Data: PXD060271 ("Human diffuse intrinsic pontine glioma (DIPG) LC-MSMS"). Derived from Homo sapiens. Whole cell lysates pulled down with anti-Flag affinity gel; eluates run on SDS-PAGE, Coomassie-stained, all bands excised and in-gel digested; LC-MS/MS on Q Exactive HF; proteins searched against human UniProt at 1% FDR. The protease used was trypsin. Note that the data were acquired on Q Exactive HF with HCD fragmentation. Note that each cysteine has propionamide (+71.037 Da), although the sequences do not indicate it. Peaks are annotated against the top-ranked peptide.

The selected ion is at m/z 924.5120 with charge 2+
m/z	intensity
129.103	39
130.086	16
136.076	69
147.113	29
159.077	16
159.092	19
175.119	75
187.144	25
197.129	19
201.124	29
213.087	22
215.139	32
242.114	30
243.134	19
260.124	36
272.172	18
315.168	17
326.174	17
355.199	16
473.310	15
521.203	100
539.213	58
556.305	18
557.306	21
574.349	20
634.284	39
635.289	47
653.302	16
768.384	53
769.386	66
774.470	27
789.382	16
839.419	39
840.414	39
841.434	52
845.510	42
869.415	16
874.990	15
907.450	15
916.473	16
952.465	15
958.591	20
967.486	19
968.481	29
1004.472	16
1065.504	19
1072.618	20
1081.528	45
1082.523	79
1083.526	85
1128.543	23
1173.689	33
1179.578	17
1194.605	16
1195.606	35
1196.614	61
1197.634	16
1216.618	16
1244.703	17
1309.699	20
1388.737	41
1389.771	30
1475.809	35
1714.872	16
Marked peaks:
- y1 +K, 147.11
- y5, 473.31
- y6 +T, 574.35
- y8 +SL, 774.47
- y9 +A, 845.51
- y10 +L, 958.59
- y12 +TN, 1173.69
- y13 +A, 1244.70
- y16 +SGS, 1475.81
- b2 +SA, 159.08
- b3 +T, 260.12
- y1-18, 129.10
- y1-17, 130.09
- y2-17, 201.12
- b3-18, 242.11
- b4-18, 355.20
First choice: SATLSGSATNLASLTAALAK (0.99)
Precursor error: +5.1 ppm; Share of listed intensity explained: 21%; Backbone bonds with an ion: 11 of 19